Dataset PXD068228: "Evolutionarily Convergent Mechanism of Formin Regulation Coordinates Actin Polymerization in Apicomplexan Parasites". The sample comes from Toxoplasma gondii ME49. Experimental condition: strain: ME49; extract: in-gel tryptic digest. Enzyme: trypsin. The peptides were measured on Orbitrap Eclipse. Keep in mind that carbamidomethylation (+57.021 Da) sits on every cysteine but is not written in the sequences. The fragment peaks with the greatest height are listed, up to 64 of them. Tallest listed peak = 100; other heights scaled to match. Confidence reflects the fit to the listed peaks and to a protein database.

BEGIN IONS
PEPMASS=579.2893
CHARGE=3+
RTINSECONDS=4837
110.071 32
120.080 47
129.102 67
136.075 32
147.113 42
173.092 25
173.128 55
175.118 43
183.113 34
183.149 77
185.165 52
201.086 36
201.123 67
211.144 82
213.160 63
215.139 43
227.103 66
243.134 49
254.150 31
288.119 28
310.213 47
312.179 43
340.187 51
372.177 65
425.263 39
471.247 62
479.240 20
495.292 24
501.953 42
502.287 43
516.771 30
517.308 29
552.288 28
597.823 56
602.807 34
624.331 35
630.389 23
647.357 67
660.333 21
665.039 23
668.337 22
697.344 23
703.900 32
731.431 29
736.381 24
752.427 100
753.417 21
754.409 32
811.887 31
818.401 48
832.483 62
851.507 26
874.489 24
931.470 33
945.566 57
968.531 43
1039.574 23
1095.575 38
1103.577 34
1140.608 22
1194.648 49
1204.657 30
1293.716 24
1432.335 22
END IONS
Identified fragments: y1 +R (175.12), y2 +H (312.18), y3 +L (425.26), y6 +M(ox)M(ox)V (818.40), y7 +L (931.47), y8++ +T (516.77), y9 +A (1103.58), y9++ (552.29), y10++ +T (602.81), y11++ +M (668.34), y14++ +SAE (811.89), b2 +LS (201.12), y8-CH4SO (968.53), y9-CH4SO (1039.57), b2-H2O (183.11), b3-H2O (254.15), a2 (173.13), internal-SAE (288.12), imm H (110.07)
Ranking:
- LSAEMTATLM(ox)M(ox)VLHR [99%]
Molecular formula: C72H126N20O23S3 | Theoretical neutral mass: 1734.8467 Da | Bond coverage: 11 of 14 | Source protein: Rhoptry neck protein RON3 (RON3, S8EX30) | Location: 886-900 | Taxon: Toxoplasma gondii